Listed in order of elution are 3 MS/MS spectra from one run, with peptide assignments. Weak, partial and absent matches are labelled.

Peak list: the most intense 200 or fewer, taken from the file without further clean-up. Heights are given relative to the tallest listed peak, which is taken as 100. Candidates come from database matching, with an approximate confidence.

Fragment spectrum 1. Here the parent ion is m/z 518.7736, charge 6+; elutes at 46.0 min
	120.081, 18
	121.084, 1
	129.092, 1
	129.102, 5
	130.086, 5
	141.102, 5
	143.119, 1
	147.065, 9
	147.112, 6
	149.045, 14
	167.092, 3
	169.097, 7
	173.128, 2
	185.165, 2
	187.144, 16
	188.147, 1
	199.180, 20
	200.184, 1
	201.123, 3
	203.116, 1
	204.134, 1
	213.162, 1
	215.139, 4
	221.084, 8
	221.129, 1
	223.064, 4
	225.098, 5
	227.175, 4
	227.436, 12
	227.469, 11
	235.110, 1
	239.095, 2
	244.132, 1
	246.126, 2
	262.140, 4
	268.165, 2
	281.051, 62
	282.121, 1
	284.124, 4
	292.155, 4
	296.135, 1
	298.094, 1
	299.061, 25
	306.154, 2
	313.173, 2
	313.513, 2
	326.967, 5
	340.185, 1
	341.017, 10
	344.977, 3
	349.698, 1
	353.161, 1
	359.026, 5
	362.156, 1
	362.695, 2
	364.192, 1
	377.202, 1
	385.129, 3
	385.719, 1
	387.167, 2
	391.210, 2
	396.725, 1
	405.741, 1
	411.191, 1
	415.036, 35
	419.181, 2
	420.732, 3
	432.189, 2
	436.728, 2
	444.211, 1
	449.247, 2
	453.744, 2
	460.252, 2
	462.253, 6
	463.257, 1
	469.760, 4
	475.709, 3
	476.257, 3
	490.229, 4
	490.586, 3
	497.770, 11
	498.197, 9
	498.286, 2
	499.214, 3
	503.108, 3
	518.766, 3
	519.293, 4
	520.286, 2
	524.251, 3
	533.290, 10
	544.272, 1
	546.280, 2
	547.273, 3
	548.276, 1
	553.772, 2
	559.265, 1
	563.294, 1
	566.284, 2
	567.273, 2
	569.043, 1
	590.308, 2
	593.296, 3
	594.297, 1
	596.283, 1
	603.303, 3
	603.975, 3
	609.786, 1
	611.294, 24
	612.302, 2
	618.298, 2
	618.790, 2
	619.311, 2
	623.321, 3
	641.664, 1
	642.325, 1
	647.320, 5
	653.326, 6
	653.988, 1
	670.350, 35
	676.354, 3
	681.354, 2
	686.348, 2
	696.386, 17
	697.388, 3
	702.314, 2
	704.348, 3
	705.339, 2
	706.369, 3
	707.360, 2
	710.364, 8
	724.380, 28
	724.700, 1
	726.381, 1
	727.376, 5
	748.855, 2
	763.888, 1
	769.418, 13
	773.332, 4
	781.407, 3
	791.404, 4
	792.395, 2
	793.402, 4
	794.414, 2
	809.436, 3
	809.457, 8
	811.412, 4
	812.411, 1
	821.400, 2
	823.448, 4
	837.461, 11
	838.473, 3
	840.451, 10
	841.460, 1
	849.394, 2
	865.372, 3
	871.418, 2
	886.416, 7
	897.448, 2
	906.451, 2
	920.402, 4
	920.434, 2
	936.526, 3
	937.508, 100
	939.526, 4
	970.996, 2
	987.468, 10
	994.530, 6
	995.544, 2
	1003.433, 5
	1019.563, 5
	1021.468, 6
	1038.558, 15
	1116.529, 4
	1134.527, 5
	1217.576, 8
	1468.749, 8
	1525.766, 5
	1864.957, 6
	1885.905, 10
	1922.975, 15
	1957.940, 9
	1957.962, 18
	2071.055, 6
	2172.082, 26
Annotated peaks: immonium F (120.081) | immonium F isotope (121.084) | y1-H2O (129.102) | y1-NH3 (130.086) | PA-CO internal (141.102) | y1 (147.112) | PA internal (169.097) | LS-CO internal (173.128) | LV-CO internal (185.165) | TL-CO internal (187.144) | TL-CO internal isotope (188.147) | a2 (199.180) | a2 isotope (200.184) | LS internal (201.123) | LV internal (213.162) | TL internal (215.139) | SH internal (225.098) | b2 (227.175) | y2-H2O (244.132) | y2 (262.140) | PAV internal (268.165) | SH(cam) internal (282.121) | PAD internal (284.124) | HAS internal (296.135) | HC(cam) internal (298.094) | b5++ (306.154) | y9+++ (313.173) | b6++ (362.695) | SHC(cam) internal (385.129) | SH(cam)H internal (419.181) | y8++ (420.732) | y9-H2O++ (460.252) | y4 (462.253) | y4 isotope (463.257) | y5 (533.290) | PAVHAS internal (563.294) | b5-H2O (593.296) | b5-H2O isotope (594.297) | b5 (611.294) | b5 isotope (612.302) | b17+++ (641.664) | y12-NH3++ (642.325) | y18+++ (653.326) | y6 (670.350) | y13++ (686.348) | a6 (696.386) | a6 isotope (697.388) | b6-H2O (706.369) | b6 (724.380) | y20+++ (724.700) | y7 (769.418) | b7 (837.461) | y8 (840.451) | y8 isotope (841.460) | b8 (936.526) | y9 (937.508) | b9-H2O (1019.563) | y10 (1038.558) | y14 (1468.749) | b17 (1922.975) | y18 (1957.962) | y19 (2071.055) | y20 (2172.082)
Possible identities:
  LLSHC(cam)LLVTLASH(cam)HPADFTPAVHASLDK | less likely
  LLSHC(cam)LLVTLASHH(cam)PADFTPAVHASLDK | less likely
  LLSHC(cam)LLVTLASHHPAD(cam)FTPAVHASLDK | less likely
Localization is not certain.
Measured neutral mass: 3106.598 Da

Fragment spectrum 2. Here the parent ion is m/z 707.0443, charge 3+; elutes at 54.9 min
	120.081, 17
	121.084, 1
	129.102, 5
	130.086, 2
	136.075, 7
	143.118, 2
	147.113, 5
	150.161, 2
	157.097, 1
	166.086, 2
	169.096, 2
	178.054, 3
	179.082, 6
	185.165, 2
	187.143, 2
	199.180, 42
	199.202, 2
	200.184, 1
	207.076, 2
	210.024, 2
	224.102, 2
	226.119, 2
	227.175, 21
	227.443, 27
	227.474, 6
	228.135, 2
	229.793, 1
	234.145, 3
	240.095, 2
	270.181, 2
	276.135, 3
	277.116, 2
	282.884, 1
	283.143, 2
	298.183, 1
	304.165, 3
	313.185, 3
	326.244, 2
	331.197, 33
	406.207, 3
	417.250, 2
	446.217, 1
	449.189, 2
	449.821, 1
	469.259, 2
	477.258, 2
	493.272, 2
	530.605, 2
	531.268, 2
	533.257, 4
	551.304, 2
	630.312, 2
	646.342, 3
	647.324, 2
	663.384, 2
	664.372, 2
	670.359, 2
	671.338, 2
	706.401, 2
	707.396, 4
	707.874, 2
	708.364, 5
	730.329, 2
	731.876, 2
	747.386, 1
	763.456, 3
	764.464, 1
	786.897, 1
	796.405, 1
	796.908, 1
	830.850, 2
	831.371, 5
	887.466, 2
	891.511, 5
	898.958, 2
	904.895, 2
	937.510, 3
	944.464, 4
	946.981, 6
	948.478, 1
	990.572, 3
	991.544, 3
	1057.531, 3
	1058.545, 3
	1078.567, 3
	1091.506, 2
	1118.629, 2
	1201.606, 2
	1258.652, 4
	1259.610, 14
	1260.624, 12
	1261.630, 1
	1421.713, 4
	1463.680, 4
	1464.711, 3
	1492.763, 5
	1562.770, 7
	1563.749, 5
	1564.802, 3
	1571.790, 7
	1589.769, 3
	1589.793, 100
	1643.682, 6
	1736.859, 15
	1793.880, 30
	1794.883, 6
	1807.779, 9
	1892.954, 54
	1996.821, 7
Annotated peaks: immonium F (120.081) | immonium F isotope (121.084) | y1-H2O (129.102) | y1-NH3 (130.086) | immonium Y (136.075) | y1 (147.113) | y3-H2O++ (157.097) | PA internal (169.096) | a2 (199.180) | a2 isotope (200.184) | b2 (227.175) | y2 (234.145) | IVG internal (270.181) | VGF internal (304.165) | y3-H2O (313.185) | b3 (326.244) | y3 (331.197) | IVGF internal (417.250) | y5 (533.257) | y6 (646.342) | y14-NH3++ (786.897) | y17++ (946.981) | y11 (1258.652) | y12 (1421.713) | y14-H2O (1571.790) | y14 (1589.793) | y15 (1736.859) | y16 (1793.880) | y16 isotope (1794.883) | y17 (1892.954)
Possible identities:
  LIVGFPAYGH(cam)TFILSDPSK | more likely than not
Measured neutral mass: 2118.111 Da

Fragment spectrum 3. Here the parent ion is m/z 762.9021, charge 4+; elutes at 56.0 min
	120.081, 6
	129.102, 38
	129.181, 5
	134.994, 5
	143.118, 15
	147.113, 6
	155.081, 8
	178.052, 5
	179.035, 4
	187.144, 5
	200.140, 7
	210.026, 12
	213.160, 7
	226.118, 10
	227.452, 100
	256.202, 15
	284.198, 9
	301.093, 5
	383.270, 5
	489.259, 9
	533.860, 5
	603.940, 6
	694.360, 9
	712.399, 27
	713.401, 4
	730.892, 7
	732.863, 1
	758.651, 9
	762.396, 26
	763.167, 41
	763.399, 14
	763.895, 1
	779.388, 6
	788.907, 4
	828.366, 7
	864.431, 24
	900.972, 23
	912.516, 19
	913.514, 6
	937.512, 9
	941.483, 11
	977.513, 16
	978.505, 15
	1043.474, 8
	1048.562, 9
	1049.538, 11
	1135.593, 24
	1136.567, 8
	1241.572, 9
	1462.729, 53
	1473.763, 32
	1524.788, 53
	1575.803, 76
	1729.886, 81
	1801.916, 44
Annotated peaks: y1-H2O (129.102) | y1 (147.113) | PG internal (155.081) | PGA internal (226.118) | y8++ (489.259) | p-NH3++++ (758.651) | y7 (864.431) | b19++ (900.972) | y8 (977.513) | y9 (1048.562) | y10 (1135.593) | b15 (1462.729) | y14 (1473.763) | p++ (1524.788) | b16 (1575.803) | b18 (1729.886)
Possible identities:
  KVADALANAAGHLDDLPGALSALSDLHAH(cam)K | less likely
  KVADALANAAGHLDDLPGALSALSDLH(cam)AHK | less likely
  KVADALANAAGHLDDLPGALSALSD(cam)LHAHK | less likely
Localization is not certain.
Measured neutral mass: 3047.579 Da

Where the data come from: This sample is of Mus musculus origin. Mouse bone marrow was collected at 1, 6 and 24 hours after whole-body X-ray irradiation and compared with non-irradiated mice. The study integrates proteomics, metabolomics and transcriptomics to follow the time-dependent radiation response. Recorded for this sample: strain: C57BL/6; material: bone marrow; method: proteomics LC-MS/MS, Orbitrap Exploris 240. Proteins were cut into peptides with trypsin.